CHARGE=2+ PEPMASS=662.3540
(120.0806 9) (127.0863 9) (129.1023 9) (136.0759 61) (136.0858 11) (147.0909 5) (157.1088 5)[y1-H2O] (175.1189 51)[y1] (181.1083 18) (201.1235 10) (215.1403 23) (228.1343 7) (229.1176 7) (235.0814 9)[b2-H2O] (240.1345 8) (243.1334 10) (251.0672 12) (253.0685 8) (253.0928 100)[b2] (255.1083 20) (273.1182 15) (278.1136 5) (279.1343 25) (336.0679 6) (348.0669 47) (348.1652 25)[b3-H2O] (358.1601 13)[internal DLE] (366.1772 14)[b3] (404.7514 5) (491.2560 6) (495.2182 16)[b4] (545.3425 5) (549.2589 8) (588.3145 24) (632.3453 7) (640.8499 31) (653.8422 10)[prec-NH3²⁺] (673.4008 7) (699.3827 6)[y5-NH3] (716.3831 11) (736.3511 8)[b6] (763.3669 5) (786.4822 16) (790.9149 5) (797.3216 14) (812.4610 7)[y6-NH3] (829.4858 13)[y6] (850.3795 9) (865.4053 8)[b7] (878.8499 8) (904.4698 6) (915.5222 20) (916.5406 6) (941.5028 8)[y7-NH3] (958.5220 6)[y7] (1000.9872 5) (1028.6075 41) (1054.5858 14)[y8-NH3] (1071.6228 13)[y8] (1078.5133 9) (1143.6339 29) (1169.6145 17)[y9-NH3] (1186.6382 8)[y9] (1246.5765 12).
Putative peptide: HDLELQEIK(carb)R 75%
Neutral mass: 1322.693 Da

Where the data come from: Proteolytic enzyme: trypsin.